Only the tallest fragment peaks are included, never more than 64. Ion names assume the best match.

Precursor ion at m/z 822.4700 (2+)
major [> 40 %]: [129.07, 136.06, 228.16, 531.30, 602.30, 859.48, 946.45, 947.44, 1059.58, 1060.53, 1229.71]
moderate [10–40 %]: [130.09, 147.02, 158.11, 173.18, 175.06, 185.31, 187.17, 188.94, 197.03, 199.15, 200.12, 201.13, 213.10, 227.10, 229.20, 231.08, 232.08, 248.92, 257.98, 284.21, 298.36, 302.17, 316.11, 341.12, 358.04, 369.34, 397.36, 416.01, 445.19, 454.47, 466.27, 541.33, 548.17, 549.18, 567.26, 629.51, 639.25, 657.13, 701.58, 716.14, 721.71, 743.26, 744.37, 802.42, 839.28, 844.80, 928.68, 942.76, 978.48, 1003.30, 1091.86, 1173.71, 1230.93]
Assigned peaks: 158.11: y1-NH3, 175.06: y1, 232.08: y2, 284.21: b3-H2O, 302.17: b3, 316.11: y3-NH3, 531.30: y5, 567.26: b6-H2O, 602.30: y6, 802.42: y8, 859.48: y9, 946.45: y10, 1059.58: y11, 1060.53: y11 isotope, 1229.71: y13
Top hit: STLLGLISGTVAPTTGR
Match confidence: 0.99
Also possible: n/a
Mods: none | Formula: C71H126N20O24 | Calculated mass: 1642.9254 Da | Bond coverage: 10 of 16

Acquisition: Organism(s): Mycolicibacterium smegmatis. The sample: material: whole cells; medium: Middlebrook 7H9; time: mid-exponential phase (OD600 0.8); genotype: nagA deletion mutant. Proteins were cut into peptides with trypsin. Analysis was carried out on Orbitrap Fusion. Fragments were measured at unit resolution, so match them within 0.5 m/z.